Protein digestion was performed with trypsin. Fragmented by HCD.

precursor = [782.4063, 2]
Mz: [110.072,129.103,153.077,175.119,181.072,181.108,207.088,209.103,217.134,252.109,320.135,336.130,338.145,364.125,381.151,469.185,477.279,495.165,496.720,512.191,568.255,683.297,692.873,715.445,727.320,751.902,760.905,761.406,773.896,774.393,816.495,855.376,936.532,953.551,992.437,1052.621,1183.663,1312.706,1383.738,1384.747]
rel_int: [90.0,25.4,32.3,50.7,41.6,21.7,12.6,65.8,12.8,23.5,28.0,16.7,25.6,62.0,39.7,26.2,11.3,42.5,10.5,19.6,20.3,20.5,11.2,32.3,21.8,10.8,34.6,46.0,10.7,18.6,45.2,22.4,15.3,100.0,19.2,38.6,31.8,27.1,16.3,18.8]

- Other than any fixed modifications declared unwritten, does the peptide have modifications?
  Yes. To report: carbamylation on the N-terminus.

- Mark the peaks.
  y1 175.119; y6 715.445; y7 816.495; y8 953.551; y8(2+) 477.279; y9 1052.621; y10 1183.663; y11 1312.706; y12 1383.738; b1 181.072; b2 252.109; b3 381.151; b4 512.191; y8-NH3 936.532; a1 153.077; parent-NH3(2+) 773.896; imm(H) 110.072; parent-NH3(2+) iso1 774.393; y12 iso1 1384.747

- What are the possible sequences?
  [Carbamyl]-HAEMVHTGLKLER
Est. probability: 0.99
Could also be: none close

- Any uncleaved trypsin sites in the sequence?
  1 altogether: after K10.

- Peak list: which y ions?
  y1, y6, y7, y8, y9, y10, y11 and y12.

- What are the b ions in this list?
  b1, b2, b3 and b4.